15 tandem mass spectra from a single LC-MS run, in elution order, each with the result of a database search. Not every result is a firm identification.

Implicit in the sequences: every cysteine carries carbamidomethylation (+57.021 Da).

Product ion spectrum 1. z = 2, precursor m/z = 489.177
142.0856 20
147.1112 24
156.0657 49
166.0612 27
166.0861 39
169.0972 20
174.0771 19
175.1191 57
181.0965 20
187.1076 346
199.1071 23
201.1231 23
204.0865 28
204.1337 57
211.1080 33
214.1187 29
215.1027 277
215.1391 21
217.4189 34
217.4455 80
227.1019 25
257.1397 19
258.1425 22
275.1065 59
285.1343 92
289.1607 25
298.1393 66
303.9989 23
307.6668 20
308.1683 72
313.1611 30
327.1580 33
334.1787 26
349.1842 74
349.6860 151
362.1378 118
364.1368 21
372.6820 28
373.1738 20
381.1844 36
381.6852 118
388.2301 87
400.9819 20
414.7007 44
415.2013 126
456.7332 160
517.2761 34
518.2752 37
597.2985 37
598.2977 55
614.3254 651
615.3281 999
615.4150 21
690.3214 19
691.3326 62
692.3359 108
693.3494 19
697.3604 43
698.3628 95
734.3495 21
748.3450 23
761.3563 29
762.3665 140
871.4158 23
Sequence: no confident match
Observed mass: 976.339 Da

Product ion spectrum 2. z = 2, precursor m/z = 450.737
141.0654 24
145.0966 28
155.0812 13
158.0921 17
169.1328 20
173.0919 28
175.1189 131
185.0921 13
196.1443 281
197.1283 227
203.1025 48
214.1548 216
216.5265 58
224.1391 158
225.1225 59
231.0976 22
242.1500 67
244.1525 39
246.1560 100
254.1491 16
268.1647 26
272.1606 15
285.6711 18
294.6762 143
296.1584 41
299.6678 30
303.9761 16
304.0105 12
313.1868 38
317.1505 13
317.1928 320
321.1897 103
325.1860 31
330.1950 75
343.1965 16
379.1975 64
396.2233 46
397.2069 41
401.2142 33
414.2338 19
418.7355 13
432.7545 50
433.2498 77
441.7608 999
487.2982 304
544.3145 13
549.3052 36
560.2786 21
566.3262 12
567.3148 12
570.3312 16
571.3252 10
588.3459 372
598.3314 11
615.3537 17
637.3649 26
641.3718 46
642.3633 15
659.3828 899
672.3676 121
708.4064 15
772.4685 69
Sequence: no reliable match
Observed mass: 899.459 Da

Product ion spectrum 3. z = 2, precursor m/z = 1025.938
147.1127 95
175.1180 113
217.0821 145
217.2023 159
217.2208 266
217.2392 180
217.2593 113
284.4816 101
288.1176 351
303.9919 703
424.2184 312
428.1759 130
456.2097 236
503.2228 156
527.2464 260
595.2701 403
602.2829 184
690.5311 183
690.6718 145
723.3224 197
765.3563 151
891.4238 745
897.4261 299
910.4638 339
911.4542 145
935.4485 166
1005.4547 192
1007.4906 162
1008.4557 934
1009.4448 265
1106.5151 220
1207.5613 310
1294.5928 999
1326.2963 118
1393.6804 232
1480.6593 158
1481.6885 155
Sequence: no peptide assigned
Observed mass: 2049.861 Da

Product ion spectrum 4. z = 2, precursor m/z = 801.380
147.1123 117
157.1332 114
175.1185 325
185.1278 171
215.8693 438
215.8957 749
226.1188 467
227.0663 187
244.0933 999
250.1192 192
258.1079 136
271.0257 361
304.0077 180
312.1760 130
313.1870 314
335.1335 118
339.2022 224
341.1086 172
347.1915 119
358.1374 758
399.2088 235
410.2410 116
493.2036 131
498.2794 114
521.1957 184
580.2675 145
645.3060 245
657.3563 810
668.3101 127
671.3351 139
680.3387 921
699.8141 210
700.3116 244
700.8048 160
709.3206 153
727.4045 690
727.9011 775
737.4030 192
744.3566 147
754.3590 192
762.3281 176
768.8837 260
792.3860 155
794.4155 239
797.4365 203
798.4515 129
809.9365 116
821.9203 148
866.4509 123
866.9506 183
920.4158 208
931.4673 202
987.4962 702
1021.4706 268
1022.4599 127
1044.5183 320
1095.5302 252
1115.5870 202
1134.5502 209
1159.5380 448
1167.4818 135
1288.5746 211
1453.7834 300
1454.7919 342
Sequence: unknown
Observed mass: 1600.745 Da

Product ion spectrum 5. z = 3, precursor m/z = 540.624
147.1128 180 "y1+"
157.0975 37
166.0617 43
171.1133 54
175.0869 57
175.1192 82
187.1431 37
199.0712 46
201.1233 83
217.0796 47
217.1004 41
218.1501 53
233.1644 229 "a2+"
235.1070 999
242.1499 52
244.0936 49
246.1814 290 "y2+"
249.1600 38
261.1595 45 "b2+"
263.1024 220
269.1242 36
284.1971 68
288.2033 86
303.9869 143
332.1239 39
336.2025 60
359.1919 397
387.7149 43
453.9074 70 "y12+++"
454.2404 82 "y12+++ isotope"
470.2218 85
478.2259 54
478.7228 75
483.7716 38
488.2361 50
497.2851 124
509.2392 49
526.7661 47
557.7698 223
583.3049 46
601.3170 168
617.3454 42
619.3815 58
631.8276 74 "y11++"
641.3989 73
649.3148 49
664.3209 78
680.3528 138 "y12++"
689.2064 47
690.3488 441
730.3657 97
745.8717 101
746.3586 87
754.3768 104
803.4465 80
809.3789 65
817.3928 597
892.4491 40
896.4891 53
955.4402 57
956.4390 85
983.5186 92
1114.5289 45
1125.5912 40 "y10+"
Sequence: FIPHENGIHTIDVK
Estimated probability: 0.55
Other candidates: something unlisted (confidence 0.45)
Observed mass: 1618.850 Da

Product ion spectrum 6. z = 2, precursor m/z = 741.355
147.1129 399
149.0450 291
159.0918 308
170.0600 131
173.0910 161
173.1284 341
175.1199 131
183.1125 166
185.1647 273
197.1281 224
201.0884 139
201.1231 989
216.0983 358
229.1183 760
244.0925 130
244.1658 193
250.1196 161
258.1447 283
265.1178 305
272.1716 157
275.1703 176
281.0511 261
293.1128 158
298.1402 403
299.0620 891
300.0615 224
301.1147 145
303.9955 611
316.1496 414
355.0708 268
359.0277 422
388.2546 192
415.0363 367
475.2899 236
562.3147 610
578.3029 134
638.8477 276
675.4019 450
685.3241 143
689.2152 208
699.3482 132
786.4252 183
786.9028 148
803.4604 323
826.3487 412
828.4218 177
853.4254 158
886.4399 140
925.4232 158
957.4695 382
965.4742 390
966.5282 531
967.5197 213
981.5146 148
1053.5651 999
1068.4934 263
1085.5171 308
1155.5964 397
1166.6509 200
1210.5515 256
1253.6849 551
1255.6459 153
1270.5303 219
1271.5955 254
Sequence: unknown
Observed mass: 1480.695 Da
Seems to contain ions of: VESLSYQLSSLQK (2+, m/z 741.40): y1+ 147.1129, b2+ 229.1183, y2+ 275.1703, b3+ 316.1496, y3+ 388.2546, y4+ 475.2899, y6+ 675.4019, y7+ 803.4604, y8+ 966.5282

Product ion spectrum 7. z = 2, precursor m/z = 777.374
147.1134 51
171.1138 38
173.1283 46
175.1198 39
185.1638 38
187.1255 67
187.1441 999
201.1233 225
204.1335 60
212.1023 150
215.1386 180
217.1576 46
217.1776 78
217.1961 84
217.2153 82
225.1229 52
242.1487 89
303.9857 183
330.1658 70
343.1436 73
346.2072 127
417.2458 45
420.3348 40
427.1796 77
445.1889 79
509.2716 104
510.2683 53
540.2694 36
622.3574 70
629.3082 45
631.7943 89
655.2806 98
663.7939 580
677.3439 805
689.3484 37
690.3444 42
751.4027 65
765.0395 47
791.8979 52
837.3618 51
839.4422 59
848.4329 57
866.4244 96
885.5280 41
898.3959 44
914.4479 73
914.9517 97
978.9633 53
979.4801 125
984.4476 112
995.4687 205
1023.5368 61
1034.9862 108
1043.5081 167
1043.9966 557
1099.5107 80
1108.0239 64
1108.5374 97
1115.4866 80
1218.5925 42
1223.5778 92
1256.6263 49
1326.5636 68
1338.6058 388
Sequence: no confident match
Observed mass: 1552.733 Da

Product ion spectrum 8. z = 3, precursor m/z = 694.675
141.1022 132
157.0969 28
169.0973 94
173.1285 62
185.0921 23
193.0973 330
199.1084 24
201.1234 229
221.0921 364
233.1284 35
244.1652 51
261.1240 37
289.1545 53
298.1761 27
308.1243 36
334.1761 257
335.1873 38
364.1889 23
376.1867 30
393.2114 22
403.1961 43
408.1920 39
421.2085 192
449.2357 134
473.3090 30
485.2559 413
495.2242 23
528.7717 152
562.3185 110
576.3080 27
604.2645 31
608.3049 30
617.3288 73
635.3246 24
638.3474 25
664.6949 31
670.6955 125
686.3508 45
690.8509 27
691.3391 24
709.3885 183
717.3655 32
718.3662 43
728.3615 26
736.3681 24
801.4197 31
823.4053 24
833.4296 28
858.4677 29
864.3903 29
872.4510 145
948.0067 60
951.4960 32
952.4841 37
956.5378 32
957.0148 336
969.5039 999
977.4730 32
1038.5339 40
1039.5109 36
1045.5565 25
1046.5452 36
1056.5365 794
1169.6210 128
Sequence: none found
Observed mass: 2081.003 Da
Seems to contain ions of: GYISPYFINTSK (2+, m/z 695.36): b2+ 221.0921, b3+ 334.1761, b4+ 421.2085, y4+ 449.2357, y5+ 562.3185, y6+ 709.3885, y7+ 872.4510, y8+ 969.5039, y9+ 1056.5365, y10+ 1169.6210

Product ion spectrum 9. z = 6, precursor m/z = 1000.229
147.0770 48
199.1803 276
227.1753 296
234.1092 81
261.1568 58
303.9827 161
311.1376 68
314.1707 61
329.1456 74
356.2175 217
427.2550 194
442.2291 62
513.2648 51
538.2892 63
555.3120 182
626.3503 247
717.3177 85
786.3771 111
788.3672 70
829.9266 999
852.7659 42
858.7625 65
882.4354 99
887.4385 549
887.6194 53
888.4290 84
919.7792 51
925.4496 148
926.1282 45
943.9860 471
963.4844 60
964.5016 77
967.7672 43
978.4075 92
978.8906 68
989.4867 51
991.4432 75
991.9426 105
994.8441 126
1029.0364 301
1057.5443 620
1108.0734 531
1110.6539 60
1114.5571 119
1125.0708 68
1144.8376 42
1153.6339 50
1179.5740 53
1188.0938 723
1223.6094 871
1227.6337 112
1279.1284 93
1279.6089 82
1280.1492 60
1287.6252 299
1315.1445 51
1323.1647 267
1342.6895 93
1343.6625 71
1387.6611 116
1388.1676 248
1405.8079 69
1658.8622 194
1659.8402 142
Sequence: no peptide assigned
Observed mass: 5995.330 Da

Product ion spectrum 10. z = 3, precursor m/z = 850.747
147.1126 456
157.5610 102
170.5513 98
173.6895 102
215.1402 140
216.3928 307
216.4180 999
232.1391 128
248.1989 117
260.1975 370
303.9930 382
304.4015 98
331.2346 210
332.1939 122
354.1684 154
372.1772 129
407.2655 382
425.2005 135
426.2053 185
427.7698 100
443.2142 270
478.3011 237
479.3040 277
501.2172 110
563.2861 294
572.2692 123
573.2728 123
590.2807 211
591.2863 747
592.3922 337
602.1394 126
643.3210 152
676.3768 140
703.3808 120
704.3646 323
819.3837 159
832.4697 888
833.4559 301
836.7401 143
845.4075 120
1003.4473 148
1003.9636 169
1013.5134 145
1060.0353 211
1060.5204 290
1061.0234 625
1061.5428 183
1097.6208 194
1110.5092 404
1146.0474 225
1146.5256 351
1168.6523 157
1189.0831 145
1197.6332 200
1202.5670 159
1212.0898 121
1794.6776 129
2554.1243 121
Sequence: unidentified
Observed mass: 2549.219 Da

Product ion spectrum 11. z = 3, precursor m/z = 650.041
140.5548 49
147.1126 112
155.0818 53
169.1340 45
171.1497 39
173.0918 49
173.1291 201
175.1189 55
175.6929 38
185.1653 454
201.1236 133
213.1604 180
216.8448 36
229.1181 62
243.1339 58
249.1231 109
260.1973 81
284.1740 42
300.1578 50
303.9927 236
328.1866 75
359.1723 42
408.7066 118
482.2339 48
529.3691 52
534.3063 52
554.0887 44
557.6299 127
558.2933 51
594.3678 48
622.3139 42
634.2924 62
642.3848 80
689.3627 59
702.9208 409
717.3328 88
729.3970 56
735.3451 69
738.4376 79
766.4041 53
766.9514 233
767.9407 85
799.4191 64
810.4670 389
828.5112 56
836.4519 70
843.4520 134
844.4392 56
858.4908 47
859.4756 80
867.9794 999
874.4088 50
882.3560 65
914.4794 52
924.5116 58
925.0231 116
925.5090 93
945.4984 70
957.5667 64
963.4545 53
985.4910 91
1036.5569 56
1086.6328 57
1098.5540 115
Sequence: no peptide assigned
Observed mass: 1947.101 Da

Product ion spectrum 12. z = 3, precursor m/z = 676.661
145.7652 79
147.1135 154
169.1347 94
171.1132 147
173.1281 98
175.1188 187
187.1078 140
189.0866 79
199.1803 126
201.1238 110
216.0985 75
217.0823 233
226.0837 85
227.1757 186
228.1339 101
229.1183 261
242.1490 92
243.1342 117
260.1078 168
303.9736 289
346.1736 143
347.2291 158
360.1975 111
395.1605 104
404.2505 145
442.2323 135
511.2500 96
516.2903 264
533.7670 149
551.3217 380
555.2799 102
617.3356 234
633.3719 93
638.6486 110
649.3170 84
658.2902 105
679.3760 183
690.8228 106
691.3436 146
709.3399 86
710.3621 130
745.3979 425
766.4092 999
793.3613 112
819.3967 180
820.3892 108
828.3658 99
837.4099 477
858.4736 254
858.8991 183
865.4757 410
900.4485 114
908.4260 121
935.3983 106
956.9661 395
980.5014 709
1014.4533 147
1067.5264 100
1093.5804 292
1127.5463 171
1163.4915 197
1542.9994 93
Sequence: none found
Observed mass: 2026.961 Da

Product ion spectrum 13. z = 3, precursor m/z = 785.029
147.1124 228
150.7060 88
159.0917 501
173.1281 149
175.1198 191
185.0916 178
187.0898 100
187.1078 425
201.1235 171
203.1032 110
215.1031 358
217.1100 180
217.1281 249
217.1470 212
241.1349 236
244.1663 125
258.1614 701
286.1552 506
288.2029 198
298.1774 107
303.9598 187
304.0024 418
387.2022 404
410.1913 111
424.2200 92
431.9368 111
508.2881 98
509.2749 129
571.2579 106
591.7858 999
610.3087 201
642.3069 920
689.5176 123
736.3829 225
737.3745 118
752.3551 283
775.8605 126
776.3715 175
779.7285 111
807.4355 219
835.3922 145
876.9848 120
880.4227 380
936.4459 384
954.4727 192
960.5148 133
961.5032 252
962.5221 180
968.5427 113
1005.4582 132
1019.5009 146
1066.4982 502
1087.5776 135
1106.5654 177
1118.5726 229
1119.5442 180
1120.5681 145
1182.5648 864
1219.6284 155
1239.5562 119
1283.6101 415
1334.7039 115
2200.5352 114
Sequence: unassigned
Observed mass: 2352.065 Da

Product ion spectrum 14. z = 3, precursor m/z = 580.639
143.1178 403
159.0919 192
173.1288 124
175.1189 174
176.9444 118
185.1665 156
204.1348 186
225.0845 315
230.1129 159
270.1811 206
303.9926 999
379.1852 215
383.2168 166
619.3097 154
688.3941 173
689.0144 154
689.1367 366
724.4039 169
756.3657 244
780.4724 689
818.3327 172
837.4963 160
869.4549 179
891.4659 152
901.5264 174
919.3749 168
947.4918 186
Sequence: unassigned
Observed mass: 1738.895 Da

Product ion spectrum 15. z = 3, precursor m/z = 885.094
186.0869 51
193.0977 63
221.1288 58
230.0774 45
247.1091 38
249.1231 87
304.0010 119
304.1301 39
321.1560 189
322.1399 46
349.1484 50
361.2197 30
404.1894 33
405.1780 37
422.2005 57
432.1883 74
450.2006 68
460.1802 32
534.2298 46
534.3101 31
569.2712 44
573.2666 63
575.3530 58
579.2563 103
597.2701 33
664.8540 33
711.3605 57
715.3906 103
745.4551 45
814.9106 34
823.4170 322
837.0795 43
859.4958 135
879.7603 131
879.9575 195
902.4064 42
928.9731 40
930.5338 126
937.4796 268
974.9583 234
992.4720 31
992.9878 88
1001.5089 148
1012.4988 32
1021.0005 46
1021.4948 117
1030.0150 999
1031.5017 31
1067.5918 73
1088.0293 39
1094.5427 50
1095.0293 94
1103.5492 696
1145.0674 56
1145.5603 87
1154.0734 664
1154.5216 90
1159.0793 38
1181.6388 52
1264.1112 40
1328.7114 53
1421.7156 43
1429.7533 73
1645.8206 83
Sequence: no reliable match
Observed mass: 2652.260 Da
Seems to contain ions of: GAGYTFGQDISETFNHANGLTLVSR (3+, m/z 885.77): b3+ 186.0869, b4+ 349.1484, y3+ 361.2197, b5+ 450.2006, y5+ 575.3530, b6+ 597.2701, y7+ 745.4551, y8+ 859.4958, y9+ 930.5338, y10+ 1067.5918, y11+ 1181.6388, y12+ 1328.7114, y13+ 1429.7533, y15+ 1645.8206

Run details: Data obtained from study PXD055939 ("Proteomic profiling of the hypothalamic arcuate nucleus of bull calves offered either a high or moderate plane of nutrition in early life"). Species sampled: Bos taurus. The study asks how a high versus moderate plane of nutrition from 2 to 12 weeks of age affects the proteome of the hypothalamic arcuate nucleus in dairy bull calves, in the context of earlier reproductive development. Arcuate nucleus tissue was collected at 12 weeks of age from calves in both diet groups and analysed by label-free proteomics, alongside miRNA and mRNA sequencing. Sample details: material: hypothalamic arcuate nucleus. Proteolysis was carried out with trypsin. Spectra from Q Exactive HF, fragmentation method HCD.